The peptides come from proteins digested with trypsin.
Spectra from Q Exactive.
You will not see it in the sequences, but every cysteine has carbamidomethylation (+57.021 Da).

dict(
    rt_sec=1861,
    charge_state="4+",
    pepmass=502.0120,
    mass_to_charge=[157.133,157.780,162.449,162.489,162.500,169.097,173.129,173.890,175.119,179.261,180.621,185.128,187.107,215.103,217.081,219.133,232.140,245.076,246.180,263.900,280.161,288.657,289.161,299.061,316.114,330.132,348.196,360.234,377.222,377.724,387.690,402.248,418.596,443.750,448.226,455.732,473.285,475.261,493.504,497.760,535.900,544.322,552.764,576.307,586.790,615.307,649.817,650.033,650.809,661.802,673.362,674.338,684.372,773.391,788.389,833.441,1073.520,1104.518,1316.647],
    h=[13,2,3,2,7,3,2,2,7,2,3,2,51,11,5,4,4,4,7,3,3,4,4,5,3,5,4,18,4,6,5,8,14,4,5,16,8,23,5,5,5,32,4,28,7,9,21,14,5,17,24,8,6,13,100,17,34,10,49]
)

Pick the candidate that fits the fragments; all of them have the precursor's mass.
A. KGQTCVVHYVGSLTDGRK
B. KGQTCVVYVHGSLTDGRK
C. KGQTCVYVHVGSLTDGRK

Candidate A.

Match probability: 0.99
Peak identities: {"b12": 1316.647, "b9": 1073.520, "y5": 576.307, "y4": 475.261, "b12-H2O(2+)": 649.817, "y3": 360.234, "y8": 833.441, "b8(2+)": 455.732, "b7": 773.391, "b11(2+)": 615.307, "b6": 674.338, "b10(2+)": 586.790, "p-NH3(4+)": 497.760, "y5(2+)": 288.657, "y3(2+)": 180.621, "b2-NH3": 169.097}